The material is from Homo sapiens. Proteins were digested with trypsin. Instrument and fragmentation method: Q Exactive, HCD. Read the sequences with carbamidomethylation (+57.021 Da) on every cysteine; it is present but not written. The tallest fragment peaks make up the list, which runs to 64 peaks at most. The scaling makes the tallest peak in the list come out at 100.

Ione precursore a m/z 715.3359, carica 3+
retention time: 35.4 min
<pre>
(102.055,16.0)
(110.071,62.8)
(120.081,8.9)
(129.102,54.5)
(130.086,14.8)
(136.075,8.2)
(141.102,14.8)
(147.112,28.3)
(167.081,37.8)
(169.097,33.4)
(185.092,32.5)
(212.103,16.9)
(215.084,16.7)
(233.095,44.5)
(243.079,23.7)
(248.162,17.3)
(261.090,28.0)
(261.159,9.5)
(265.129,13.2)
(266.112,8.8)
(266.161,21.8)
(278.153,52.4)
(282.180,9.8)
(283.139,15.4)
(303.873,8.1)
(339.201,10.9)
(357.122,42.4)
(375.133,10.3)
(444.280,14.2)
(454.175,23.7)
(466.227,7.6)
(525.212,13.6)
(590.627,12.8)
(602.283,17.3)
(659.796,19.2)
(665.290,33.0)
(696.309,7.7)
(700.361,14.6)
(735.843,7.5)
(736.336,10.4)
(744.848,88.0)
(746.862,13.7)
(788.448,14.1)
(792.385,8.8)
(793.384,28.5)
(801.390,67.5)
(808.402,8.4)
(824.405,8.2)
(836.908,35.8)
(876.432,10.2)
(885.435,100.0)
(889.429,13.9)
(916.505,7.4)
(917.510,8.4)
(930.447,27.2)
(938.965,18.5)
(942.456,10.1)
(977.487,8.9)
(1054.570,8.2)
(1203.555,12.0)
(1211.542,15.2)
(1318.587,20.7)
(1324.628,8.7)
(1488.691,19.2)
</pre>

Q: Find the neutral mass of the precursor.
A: From (m/z − 1.00728) × 3 we get 2142.986 Da.

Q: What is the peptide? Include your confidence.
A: EMNPALGIDCLHKGTNDMK, near certain, 99%

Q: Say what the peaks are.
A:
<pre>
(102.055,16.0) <a1>
(110.071,62.8) <Imm-H>
(120.081,8.9) <none>
(129.102,54.5) <y1-H2O>
(130.086,14.8) <y1-NH3>
(136.075,8.2) <none>
(141.102,14.8) <internal-PA-CO>
(147.112,28.3) <y1>
(167.081,37.8) <none>
(169.097,33.4) <internal-PA>
(185.092,32.5) <none>
(212.103,16.9) <internal-NP>
(215.084,16.7) <none>
(233.095,44.5) <a2>
(243.079,23.7) <b2-H2O>
(248.162,17.3) <none>
(261.090,28.0) <b2>
(261.159,9.5) <none>
(265.129,13.2) <none>
(266.112,8.8) <none>
(266.161,21.8) <internal-HK>
(278.153,52.4) <y2>
(282.180,9.8) <internal-PAL>
(283.139,15.4) <internal-NPA>
(303.873,8.1) <none>
(339.201,10.9) <internal-PALG>
(357.122,42.4) <b3-H2O>
(375.133,10.3) <b3>
(444.280,14.2) <none>
(454.175,23.7) <b4-H2O>
(466.227,7.6) <none>
(525.212,13.6) <b5-H2O>
(590.627,12.8) <y16^3>
(602.283,17.3) <y10^2>
(659.796,19.2) <y11^2>
(665.290,33.0) <y6>
(696.309,7.7) <none>
(700.361,14.6) <none>
(735.843,7.5) <y13-H2O^2>
(736.336,10.4) <y13-NH3^2>
(744.848,88.0) <y13^2>
(746.862,13.7) <none>
(788.448,14.1) <none>
(792.385,8.8) <y14-H2O^2>
(793.384,28.5) <y7>
(801.390,67.5) <y14^2>
(808.402,8.4) <b8-H2O>
(824.405,8.2) <none>
(836.908,35.8) <y15^2>
(876.432,10.2) <y16-H2O^2>
(885.435,100.0) <y16^2>
(889.429,13.9) <none>
(916.505,7.4) <none>
(917.510,8.4) <none>
(930.447,27.2) <y8>
(938.965,18.5) <none>
(942.456,10.1) <y17^2>
(977.487,8.9) <none>
(1054.570,8.2) <none>
(1203.555,12.0) <y10>
(1211.542,15.2) <none>
(1318.587,20.7) <y11>
(1324.628,8.7) <none>
(1488.691,19.2) <y13>
</pre>